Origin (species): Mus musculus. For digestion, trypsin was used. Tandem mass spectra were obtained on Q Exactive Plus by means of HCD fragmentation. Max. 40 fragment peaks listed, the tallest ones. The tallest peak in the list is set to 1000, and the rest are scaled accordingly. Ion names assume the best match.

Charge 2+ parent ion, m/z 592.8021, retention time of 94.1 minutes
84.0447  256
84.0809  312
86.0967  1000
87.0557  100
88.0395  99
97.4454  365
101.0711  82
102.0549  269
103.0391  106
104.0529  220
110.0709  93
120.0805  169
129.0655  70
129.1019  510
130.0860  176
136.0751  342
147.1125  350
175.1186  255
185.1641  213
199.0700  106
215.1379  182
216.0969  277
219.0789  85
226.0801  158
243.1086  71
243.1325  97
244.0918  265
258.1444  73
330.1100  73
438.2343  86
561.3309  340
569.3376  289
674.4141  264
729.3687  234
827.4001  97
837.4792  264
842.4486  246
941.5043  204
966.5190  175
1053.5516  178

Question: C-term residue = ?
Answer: That is arginine (R).

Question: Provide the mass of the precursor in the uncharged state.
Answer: Using (m/z − 1.00728) × 2, the mass is 1183.590 Da.

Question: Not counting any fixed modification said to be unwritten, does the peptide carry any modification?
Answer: No, none to report.

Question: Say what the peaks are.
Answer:
175.1186: y1 +R
561.3309: y5
674.4141: y6 +I
837.4792: y7 +Y
966.5190: y8 +E
1053.5516: y9 +S
219.0789: b2 +MS
330.1100: b3-H2O
84.0447: E-H2O immonium
86.0967: L/I immonium
102.0549: E immonium
104.0529: M immonium
136.0751: Y immonium

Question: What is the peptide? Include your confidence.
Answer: MSEYITTALR
Confidence: near certain, 99%

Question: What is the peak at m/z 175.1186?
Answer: The identity of the m/z 175.1186 peak is y1: the last residue (R), charge 1+.

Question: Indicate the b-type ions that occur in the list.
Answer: b2.

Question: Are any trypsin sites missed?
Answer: Zero.

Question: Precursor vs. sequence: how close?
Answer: Compared with the calculated m/z (592.8026), the error amounts to -0.9 ppm.